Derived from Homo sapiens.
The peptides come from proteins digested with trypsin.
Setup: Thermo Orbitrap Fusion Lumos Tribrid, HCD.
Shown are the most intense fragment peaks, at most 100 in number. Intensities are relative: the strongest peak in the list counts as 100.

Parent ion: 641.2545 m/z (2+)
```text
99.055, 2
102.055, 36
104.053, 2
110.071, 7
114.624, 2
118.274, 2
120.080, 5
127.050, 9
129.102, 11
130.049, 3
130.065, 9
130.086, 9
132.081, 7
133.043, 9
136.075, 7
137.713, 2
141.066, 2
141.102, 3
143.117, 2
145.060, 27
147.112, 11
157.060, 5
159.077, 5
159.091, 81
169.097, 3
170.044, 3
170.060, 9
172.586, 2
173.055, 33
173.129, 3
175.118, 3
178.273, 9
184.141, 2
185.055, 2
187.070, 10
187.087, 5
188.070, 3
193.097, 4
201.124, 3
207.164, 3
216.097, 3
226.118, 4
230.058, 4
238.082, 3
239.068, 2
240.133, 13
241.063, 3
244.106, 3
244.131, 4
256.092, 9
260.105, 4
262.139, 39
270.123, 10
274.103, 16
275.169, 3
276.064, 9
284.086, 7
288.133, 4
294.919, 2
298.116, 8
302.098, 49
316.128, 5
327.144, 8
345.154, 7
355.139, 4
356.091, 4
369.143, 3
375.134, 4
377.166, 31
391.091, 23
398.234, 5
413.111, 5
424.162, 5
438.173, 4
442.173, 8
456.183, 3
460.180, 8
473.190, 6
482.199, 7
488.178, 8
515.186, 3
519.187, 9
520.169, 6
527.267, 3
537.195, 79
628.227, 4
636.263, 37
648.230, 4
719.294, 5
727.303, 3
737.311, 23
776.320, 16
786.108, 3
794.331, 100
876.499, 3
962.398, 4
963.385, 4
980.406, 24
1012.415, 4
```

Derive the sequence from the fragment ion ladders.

Precursor m/z 641.2545, charge 2+, neutral mass 1280.494 Da.

y ladder, read from the C-terminal end, beginning with water plus a proton (19.018):
y1 147.112: +128.094 = K
y2 262.139: +115.027 = D
y3 377.166: +115.027 = D
y4 537.195: +160.029 = C(+57.02)
y5 636.263: +99.068 = V
y6 737.311: +101.048 = T
y7 794.331: +57.020 = G
y8 980.406: +186.075 = W
The gap from the last y ion to the whole peptide (MH+) is 301.10, which corresponds to possibly D + W

b ladder as read from the N-terminus, with a proton (1.007) as the base:
b2 173.055: +172.048 = possibly D + G
b3 302.098: +129.043 = E
b4 488.178: +186.080 = W

Sequence with mass gaps: [172.048]EWGTVC[Carbamidomethyl]DDK.

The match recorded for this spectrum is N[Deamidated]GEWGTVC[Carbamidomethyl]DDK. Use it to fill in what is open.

172.048 Da is N[Deamidated]G, whose residues add up to 172.048.
The peptide's calculated mass is 1280.498 Da.

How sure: near certain, 99%
Interpreted peaks:
* 147.112 = y1 +K
* 262.139 = y2 +D
* 377.166 = y3 +D
* 537.195 = y4 +C[Carbamidomethyl]
* 636.263 = y5 +V
* 737.311 = y6 +T
* 794.331 = y7 +G
* 980.406 = y8 +W
* 173.055 = b2 +N[Deamidated]G
* 302.098 = b3 +E
* 488.178 = b4 +W
* 129.102 = y1-H2O
* 130.086 = y1-NH3
* 244.131 = y2-H2O
* 519.187 = y4-H2O
* 520.169 = y4-NH3
* 719.294 = y6-H2O
* 776.320 = y7-H2O
* 962.398 = y8-H2O
* 963.385 = y8-NH3
* 482.199 = y8-NH3++
* 284.086 = b3-H2O
* 727.303 = b7-H2O
* 145.060 = a2
* 274.103 = a3
* 460.180 = a4
* 141.066 = internal GT-H2O
* 159.077 = internal GT
* 173.129 = internal TV-CO
* 187.070 = internal GE
* 201.124 = internal TV
* 244.106 = internal WG
* 260.105 = internal VC[Carbamidomethyl]
* 276.064 = internal C[Carbamidomethyl]D
* 288.133 = internal EW-CO
* 298.116 = internal EW-H2O
* 316.128 = internal EW
* 327.144 = internal WGT-H2O
* 345.154 = internal WGT
* 375.134 = internal VC[Carbamidomethyl]D
* 391.091 = internal C[Carbamidomethyl]DD
* 102.055 = imm E
* 133.043 = imm C(cam)
* 159.091 = imm W